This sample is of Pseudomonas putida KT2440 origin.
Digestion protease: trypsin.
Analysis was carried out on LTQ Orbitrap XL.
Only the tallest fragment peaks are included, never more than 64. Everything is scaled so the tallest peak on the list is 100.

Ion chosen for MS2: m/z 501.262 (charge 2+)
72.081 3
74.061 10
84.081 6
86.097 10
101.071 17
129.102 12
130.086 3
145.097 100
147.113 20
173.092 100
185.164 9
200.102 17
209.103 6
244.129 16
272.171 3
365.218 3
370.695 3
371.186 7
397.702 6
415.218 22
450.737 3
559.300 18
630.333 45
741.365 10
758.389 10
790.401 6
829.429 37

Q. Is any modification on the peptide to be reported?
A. No, none.

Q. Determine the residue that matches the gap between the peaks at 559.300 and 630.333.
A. The step is 71.033; alanine (A) has residue mass 71.037 and matches it.

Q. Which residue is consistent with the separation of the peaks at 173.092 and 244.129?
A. The gap is 71.037, which matches alanine (A), residue mass 71.037.

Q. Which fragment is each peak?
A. 147.113 is y1, 365.218 is y3, 559.300 is y5, 630.333 is y6, 758.389 is y7, 829.429 is y8, 415.218 is y8(2+), 450.737 is y9(2+), 173.092 is b2, 244.129 is b3, 129.102 is y1-H2O, 130.086 is y1-NH3, 741.365 is y7-NH3, 371.186 is y7-NH3(2+), 74.061 is a1, 145.097 is a2, 200.102 is internal AQ, 84.081 is immonium K-NH3, 101.071 is immonium Q

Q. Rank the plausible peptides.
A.
1) TAAQAGHFAK	99%

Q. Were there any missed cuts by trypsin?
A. Missed sites: 0.

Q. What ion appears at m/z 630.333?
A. The m/z 630.333 peak is y6, meaning the last 6 residues (AGHFAK), charge 1+.

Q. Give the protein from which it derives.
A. Large ribosomal subunit protein uL3 (rplC, Q88QN5), residues 62 to 71.

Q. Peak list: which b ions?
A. b2 and b3.